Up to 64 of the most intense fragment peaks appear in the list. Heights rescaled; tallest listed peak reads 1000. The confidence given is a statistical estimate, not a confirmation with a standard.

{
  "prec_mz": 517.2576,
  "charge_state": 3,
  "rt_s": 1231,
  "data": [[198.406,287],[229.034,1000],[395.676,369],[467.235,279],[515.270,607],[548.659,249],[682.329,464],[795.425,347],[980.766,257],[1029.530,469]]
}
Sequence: TQQYPHLHQQNR (90%)
Intensity explained: 44%
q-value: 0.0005
Organism: Homo sapiens
Identified fragments:
| m/z | ion |
|---|---|
| 515.270 | y8 2+ |
| 682.329 | y5 |
| 795.425 | y6 |
| 1029.530 | y8 |

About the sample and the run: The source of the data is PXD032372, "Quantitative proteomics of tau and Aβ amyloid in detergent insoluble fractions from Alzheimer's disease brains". Sample from Homo sapiens. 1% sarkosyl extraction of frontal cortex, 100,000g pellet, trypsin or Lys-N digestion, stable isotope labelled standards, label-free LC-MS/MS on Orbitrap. Conditions of this sample: material: frontal cortex; clinical group: Alzheimer's disease. Proteins were digested with trypsin. Spectra were recorded on Orbitrap Eclipse using HCD fragmentation.